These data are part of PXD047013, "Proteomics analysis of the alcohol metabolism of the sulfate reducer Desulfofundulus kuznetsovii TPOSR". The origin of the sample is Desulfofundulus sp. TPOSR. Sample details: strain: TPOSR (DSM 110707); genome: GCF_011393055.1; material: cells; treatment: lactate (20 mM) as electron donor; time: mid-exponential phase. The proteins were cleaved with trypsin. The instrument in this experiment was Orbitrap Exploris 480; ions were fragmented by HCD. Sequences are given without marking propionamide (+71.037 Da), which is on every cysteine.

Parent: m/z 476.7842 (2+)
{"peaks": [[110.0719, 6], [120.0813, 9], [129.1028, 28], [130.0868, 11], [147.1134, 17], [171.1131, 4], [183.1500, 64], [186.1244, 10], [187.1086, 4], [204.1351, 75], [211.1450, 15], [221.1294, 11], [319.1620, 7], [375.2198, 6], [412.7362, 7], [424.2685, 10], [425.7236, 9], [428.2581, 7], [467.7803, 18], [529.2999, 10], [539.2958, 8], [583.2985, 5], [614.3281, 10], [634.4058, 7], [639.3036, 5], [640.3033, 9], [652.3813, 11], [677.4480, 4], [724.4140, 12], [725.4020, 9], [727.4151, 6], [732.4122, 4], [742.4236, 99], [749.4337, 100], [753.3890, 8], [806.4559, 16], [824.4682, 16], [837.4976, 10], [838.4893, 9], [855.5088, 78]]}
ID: PLGRPLDGK
Confidence in the match: 0.99
PTMs: none | Formula: C42H73N13O12 | Calculated monoisotopic mass: 951.5502 Da | Matched intensity: 84% | Backbone bonds with an ion: 6 of 8 | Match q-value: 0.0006
Assigned peaks: 749.4337 [b7] | 742.4236 [y7] | 855.5088 [y8] | 204.1351 [y2] | 183.1500 [a2] | 129.1028 [y1-H2O] | 467.7803 [precursor-H2O²⁺] | 147.1134 [y1] | 806.4559 [b8] | 211.1450 [b2] | 724.4140 [y7-H2O] | 130.0868 [y1-NH3] | 837.4976 [y8-H2O] | 186.1244 [y2-H2O] | 529.2999 [y5] | 424.2685 [b4] | 725.4020 [y7-NH3] | 838.4893 [y8-NH3] | 428.2581 [y8²⁺] | 634.4058 [b6] | 319.1620 [y3] | 375.2198 [b7²⁺] | 171.1131 [internal-LG] | 732.4122 [b7-NH3] | 187.1086 [y2-NH3]